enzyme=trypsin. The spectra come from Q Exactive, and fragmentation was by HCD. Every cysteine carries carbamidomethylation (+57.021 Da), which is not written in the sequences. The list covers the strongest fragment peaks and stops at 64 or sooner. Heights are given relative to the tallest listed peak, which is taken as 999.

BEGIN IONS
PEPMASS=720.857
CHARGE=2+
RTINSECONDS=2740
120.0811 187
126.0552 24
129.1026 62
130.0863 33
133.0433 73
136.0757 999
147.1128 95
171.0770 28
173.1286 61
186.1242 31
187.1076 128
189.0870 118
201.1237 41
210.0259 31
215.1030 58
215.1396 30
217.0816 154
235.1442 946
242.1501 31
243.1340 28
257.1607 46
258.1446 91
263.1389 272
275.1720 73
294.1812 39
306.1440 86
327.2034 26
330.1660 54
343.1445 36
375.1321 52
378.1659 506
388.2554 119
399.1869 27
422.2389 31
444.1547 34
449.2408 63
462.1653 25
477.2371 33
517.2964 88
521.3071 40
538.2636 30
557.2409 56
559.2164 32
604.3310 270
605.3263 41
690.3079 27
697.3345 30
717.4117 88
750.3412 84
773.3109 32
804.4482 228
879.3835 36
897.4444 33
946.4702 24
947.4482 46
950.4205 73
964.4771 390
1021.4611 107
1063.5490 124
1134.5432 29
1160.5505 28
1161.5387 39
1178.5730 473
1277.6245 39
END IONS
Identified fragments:
  147.11 y1
  275.17 y2
  388.26 y3
  517.30 y4
  604.33 y5
  717.41 y6
  804.45 y7
  964.48 y8
  1063.55 y9
  1178.57 y10
  263.14 b2
  378.17 b3
  477.24 b4
  129.10 y1-H2O
  130.09 y1-NH3
  257.16 y2-H2O
  258.14 y2-NH3
  946.47 y8-H2O
  947.45 y8-NH3
  1160.55 y10-H2O
  1161.54 y10-NH3
  235.14 a2
  449.24 a4
  173.13 int. SI-CO
  187.11 int. VD-CO
  189.09 int. SE-CO
  201.12 int. SI
  215.10 int. VD
  215.14 int. EL-CO
  217.08 int. SE
  242.15 int. LQ
  243.13 int. EL
  330.17 int. ISE
  375.13 int. DVC
  462.17 int. DVCS
  133.04 imm C(cam)
  136.08 imm Y
Top candidate: YVDVCSISELQK
Certainty: almost certain, 99%
Modified residues: only the fixed ones
Calculated monoisotopic mass: 1439.6966 Da
Share of listed intensity explained: 83%
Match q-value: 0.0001
Neutral mass: 1439.699 Da
Stretches of unproven order: Y1-V2